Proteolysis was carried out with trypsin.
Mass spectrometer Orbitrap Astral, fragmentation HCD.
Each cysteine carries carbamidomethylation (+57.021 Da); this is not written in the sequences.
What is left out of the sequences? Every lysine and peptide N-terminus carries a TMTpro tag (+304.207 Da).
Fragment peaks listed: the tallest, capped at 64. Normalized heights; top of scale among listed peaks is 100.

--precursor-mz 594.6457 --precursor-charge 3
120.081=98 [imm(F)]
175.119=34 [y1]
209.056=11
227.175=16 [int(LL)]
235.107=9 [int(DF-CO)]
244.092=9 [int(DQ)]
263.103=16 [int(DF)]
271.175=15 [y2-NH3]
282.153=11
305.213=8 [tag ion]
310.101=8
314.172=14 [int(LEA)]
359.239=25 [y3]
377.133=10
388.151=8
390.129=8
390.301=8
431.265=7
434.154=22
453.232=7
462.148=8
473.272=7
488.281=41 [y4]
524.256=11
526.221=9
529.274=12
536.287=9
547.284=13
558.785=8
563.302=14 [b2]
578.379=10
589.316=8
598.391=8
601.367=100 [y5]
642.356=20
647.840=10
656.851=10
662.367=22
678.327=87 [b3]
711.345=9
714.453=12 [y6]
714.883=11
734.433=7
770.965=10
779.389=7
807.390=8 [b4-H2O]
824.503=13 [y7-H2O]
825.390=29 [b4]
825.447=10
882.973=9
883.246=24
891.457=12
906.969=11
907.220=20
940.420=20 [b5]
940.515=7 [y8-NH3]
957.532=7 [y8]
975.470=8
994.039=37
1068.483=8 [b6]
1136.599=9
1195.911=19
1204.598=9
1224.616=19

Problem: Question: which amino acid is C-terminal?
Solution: Arginine, written R.

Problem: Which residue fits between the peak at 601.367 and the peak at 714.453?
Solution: The distance between the peaks is 113.086, which fits the residue mass of leucine or isoleucine (L/I), 113.084.

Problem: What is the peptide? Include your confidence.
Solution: EEDFDQLLEALR
Certainty: 99%
Runners-up: nothing close

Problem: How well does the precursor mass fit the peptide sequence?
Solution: The m/z calculates to 594.6462, so the error is -0.8 ppm.

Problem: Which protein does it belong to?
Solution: Paladin (PALD1, Q9ULE6), residues 635 to 646.

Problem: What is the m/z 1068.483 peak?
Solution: At m/z 1068.483 the ion is b6, which denotes the first 6 residues (EEDFDQ), charge 1+.